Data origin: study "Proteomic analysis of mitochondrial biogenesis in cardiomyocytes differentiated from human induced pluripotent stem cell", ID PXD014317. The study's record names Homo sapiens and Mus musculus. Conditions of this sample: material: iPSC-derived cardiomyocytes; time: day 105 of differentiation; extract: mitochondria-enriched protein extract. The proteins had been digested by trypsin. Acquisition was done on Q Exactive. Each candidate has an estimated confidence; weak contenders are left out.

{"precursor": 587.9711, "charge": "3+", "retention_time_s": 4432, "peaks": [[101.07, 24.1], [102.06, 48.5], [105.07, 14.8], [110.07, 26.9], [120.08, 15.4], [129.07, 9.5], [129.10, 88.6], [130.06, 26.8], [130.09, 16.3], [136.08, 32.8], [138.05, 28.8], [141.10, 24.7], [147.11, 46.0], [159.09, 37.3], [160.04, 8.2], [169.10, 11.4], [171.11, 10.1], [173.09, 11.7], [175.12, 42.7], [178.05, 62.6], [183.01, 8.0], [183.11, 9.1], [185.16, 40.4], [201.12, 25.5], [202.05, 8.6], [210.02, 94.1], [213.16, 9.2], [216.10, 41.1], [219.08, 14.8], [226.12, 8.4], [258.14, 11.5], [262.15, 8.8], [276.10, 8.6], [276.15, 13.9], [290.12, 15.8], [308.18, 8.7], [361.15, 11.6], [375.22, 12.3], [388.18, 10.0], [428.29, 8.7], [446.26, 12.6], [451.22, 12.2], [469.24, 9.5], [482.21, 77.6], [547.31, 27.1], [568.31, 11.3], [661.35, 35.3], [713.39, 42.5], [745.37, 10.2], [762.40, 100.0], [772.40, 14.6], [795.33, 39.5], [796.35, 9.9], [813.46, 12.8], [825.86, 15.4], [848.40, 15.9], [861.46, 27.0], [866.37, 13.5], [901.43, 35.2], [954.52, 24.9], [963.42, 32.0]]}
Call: KKAEWEEVTNTAVEK, very high, 99%
Molecular formula: C77H124N20O27; Monoisotopic mass: 1760.8945 Da; Precursor mass error: -1.7 ppm; Backbone bonds with an ion: 10 of 14; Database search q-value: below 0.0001; Residues the ladder does not order: A3-E6
Interpreted peaks:
147.11	y1 +K
276.15	y2 +E
375.22	y3 +V
446.26	y4 +A
547.31	y5 +T
661.35	y6 +N
762.40	y7 +T
861.46	y8 +V
129.10	b2++ +KK
772.40	b6
901.43	b7 +E
451.22	b7++
130.09	y1-NH3
258.14	y2-H2O
745.37	y7-NH3
388.18	internal-TNTA
102.06	imm. E
159.09	imm. W